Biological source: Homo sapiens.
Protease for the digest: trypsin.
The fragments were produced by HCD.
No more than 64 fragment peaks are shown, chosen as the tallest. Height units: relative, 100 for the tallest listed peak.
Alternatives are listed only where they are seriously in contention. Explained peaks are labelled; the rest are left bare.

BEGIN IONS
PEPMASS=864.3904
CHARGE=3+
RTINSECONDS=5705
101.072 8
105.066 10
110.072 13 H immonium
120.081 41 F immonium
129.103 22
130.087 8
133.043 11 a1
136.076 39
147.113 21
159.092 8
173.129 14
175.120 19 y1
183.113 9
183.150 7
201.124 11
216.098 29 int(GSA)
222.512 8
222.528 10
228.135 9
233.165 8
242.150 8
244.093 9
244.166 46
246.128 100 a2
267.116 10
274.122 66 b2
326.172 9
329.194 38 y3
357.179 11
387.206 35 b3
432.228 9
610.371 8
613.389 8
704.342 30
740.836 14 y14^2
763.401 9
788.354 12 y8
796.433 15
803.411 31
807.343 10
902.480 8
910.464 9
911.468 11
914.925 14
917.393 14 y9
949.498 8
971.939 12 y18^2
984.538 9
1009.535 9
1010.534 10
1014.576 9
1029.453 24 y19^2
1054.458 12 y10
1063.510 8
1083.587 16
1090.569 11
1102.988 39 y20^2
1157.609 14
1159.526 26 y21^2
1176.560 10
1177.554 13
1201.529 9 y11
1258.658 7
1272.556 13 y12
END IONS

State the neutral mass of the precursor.
2590.149 Da, calculated as (m/z − 1.00728) × 3.

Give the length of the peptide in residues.
23 amino acid residues.

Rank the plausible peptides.
C(cam)LLFDDSFLHAAFHEGSAEDGPR
Confidence in the match: firm, 99%
Competing matches: none close

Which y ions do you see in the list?
y1, y3, y8, y9, y10, y11, y12, y14, y18, y19, y20 and y21.